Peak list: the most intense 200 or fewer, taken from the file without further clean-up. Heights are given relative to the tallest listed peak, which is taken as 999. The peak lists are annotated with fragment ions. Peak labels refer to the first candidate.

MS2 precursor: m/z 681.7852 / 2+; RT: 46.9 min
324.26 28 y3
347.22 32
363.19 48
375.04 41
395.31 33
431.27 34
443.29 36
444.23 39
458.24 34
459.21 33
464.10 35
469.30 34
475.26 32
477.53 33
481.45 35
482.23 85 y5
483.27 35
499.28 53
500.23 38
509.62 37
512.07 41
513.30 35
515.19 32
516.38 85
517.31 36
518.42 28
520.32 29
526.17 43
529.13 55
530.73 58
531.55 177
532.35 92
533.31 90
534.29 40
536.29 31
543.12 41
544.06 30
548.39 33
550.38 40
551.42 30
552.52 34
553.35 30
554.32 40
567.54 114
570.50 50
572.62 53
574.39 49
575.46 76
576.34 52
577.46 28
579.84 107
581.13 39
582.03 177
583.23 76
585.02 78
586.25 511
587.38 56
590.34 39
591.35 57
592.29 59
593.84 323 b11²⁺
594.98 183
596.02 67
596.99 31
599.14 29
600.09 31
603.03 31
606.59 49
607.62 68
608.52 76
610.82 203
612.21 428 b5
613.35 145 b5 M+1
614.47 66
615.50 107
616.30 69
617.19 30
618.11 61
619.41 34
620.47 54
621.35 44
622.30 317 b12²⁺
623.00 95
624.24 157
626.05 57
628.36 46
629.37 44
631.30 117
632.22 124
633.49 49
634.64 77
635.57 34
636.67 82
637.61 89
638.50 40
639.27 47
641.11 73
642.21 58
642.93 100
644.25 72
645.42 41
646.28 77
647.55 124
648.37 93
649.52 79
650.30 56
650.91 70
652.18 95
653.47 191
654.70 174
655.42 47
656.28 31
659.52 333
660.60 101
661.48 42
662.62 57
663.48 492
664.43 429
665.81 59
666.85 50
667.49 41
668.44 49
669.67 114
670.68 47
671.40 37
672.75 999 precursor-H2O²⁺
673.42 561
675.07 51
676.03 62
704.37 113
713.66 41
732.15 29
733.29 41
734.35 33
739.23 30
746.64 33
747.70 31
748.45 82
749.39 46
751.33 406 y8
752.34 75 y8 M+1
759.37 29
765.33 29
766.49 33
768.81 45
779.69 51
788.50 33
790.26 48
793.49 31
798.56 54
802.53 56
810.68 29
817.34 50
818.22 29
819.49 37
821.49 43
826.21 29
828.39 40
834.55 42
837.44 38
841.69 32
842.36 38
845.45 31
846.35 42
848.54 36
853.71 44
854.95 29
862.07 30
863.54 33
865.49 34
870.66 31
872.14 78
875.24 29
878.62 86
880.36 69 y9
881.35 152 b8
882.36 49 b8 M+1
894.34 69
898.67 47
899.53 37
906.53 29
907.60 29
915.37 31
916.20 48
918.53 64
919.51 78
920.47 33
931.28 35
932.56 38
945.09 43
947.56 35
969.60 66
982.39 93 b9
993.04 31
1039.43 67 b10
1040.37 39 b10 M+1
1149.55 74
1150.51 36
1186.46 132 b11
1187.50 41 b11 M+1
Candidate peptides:
  MHVDEPGDTGFGT - 0.99
Modifications: none
Calculated monoisotopic mass: 1361.5558 Da
Error: +0.0 ppm
Share of listed intensity explained: 22%
Cleavages seen: 7 of 12
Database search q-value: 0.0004
Protein match: Sortilin (SORT1, Q99523)
Organism: Homo sapiens
Measured neutral mass: 1361.556 Da

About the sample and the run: The analysed material came from Homo sapiens. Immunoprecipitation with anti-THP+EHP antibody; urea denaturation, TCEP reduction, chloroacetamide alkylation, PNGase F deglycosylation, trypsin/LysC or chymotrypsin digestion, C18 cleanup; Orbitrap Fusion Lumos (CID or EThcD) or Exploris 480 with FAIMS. Sample conditions: method: Orbitrap Fusion Lumos, chymotrypsin digest, CID. The protease used was chymotrypsin. Ion dissociation was performed by CID. Fragment m/z values are accurate only to about 0.5.